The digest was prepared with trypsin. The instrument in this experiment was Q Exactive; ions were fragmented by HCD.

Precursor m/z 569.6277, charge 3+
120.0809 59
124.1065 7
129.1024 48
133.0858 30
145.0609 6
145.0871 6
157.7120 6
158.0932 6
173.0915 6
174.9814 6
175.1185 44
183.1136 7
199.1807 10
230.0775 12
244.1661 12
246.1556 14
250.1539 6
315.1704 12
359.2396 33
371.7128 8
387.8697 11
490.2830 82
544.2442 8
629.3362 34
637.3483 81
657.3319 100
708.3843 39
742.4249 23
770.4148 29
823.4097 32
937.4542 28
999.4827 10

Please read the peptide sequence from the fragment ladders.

The neutral mass is 1705.861 Da for the 3+ precursor at m/z 569.6277.

The y ladder begins at 19.018 (water plus a proton) and is read from the C-terminus:
y1 175.1185: +156.1007 = R
y2 246.1556: +71.0371 = A
y3 359.2396: +113.0840 = L/I
y4 490.2830: +131.0434 = M
y5 637.3483: +147.0653 = F
y6 708.3843: +71.0360 = A
y7 823.4097: +115.0254 = D
y8 937.4542: +114.0445 = N
Remaining mass between the last y ion and MH+: 769.41 = an unassigned stretch

From a start of one proton (1.007), the b ions read from the N-terminal end:
b2 145.0609: +144.0536 = a gap that fits G + S (order open)
b(n) 544.2442: +399.1833 = an unassigned stretch
b(n) 657.3319: +113.0877 = L/I
b(n) 770.4148: +113.0829 = L/I
b(n) 999.4827: +229.0679 = a gap that fits D + N (order open)

These steps get as far as [gap 144.0536][gap 399.1833]LLNDAFMLAR, leaving the gaps open. Mass does not tell L from I, so L stands for either.

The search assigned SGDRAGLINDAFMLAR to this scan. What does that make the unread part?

144.0536 = SG (calculated 144.053)
399.1833 = DRAG (calculated 399.187)
The peptide's calculated mass is 1705.857 Da.

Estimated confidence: confident, 99%
Annotation: y1 175.1185, y2 246.1556, y3 359.2396, y4 490.2830, y5 637.3483, y6 708.3843, y7 823.4097, y8 937.4542, b2 145.0609, b6 544.2442, b7 657.3319, b8 770.4148, b10 999.4827, y1-NH3 158.0932, a7 629.3362, int. ND 230.0775, F immonium 120.0809